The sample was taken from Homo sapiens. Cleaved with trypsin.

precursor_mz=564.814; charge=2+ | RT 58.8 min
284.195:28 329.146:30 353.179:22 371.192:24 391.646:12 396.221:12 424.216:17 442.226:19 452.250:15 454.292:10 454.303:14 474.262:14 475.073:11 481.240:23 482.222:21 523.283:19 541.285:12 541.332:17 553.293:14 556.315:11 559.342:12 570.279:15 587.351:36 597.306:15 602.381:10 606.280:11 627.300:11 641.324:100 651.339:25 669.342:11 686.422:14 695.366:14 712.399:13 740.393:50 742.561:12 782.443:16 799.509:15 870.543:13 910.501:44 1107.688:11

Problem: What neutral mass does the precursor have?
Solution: In daltons, 1127.613, from (m/z − 1.00728) × 2.

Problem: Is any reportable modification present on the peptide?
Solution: No, nothing to report.

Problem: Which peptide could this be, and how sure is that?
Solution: AQELQAVLGLS [secure]

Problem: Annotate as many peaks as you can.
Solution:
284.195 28 internal AVL
329.146 30 b3
353.179 22 internal QEL-H2O
371.192 24 internal QEL
391.646 12 ?
396.221 12 ?
424.216 17 b4-H2O
442.226 19 b4
452.250 15 ?
454.292 10 ?
454.303 14 ?
474.262 14 ?
475.073 11 ?
481.240 23 ?
482.222 21 ?
523.283 19 ?
541.285 12 ?
541.332 17 y6-H2O
553.293 14 ?
556.315 11 ?
559.342 12 y6
570.279 15 b5
587.351 36 ?
597.306 15 ?
602.381 10 ?
606.280 11 ?
627.300 11 ?
641.324 100 b6
651.339 25 ?
669.342 11 ?
686.422 14 ?
695.366 14 ?
712.399 13 a7
740.393 50 b7
742.561 12 ?
782.443 16 ?
799.509 15 ?
870.543 13 ?
910.501 44 b9
1107.688 11 ?

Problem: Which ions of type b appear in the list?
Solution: b3, b4, b5, b6, b7 and b9.

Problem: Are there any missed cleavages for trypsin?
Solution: No missed sites.

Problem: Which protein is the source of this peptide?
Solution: Importin-4 (IPO4, Q8TEX9), residues 1071 to 1081.

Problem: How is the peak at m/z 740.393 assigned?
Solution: The peak at m/z 740.393 is assigned to b7, which represents the first 7 residues (AQELQAV), charge 1+.